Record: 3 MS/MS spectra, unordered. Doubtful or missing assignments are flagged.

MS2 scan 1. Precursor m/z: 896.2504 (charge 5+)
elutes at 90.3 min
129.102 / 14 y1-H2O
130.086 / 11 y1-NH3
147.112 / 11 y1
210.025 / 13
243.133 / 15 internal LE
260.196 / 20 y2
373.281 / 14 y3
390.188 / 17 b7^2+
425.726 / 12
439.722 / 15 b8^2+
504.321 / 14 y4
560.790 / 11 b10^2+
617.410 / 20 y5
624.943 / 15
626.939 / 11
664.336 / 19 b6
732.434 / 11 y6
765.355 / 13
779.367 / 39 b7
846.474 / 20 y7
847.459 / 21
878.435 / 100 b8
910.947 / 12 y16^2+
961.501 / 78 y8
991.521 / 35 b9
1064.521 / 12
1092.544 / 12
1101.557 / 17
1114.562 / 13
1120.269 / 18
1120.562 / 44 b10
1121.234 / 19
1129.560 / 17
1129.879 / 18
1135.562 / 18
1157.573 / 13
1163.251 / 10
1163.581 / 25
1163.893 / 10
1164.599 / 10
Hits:
* LGEHNIDVLEGNEQFINAAKIITHPN(deam)FN(deam)GNTLDNDIMLIK - long shot
* LGEHNIDVLEGNEQFINAAKIITHPNFN(deam)GN(deam)TLDNDIMLIK - long shot
* LGEHNIDVLEGNEQFIN(deam)AAKIITHPNFN(deam)GNTLDNDIMLIK - long shot
* LGEHNIDVLEGNEQFINAAKIITHPN(deam)FNGN(deam)TLDNDIMLIK - long shot
The fragments leave the site open.

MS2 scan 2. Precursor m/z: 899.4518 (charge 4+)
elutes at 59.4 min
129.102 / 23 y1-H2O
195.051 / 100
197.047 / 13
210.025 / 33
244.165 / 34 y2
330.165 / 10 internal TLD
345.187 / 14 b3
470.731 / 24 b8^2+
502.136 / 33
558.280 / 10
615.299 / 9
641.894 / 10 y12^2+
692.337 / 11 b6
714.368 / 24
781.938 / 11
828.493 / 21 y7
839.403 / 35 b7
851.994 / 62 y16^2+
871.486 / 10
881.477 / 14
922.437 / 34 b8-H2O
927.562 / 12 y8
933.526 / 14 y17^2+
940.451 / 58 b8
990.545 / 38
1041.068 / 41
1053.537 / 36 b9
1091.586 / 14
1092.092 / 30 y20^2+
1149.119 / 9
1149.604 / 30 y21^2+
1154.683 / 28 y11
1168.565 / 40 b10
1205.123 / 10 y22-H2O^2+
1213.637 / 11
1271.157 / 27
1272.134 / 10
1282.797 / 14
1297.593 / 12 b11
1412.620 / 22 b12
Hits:
* STRPYSFTLDEDTTN(deam)YGTYVKGGIVTQVKQPK - toss-up
* STRPYSFTLDEDTTNYGTYVKGGIVTQVKQPK with an M+1 precursor - long shot
Either deamidation, or the instrument picked a heavier isotope.

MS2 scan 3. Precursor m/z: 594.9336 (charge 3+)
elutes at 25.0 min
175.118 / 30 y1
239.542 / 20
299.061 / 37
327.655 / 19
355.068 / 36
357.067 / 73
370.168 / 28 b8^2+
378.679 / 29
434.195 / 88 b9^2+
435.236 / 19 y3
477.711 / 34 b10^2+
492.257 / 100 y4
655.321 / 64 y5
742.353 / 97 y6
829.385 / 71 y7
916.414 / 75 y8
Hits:
* (carb)-GRHGSGSGQSSSYGPYR - very likely
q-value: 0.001

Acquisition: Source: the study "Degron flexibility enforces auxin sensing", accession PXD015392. Species sampled: Arabidopsis thaliana. The sample was digested using trypsin. Data were collected on Q Exactive Plus.